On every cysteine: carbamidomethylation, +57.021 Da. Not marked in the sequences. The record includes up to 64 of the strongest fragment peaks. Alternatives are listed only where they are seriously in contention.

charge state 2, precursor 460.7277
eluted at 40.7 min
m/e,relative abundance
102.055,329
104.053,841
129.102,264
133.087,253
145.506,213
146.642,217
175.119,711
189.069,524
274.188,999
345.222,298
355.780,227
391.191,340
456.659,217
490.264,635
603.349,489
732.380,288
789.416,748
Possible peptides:
- MGEIVTDR - secure, 99%
Molecular formula: C37H65N11O14S
Monoisotopic mass: 919.4433 Da
Precursor error: -2.7 ppm
Matched intensity: 65%
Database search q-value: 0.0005
Measured neutral mass: 919.441 Da
Peak annotations:
102.055,immonium E
104.053,immonium M
175.119,y1
189.069,b2
391.191,y3
490.264,y4
603.349,y5
732.380,y6
789.416,y7

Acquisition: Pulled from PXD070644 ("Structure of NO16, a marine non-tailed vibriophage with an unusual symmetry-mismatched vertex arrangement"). Species listed for the study: Vibrio anguillarum and Elsinorevirus NO16. Proteins were digested with trypsin. For these measurements the instrument was Orbitrap Exploris 240 and fragmentation was done by HCD.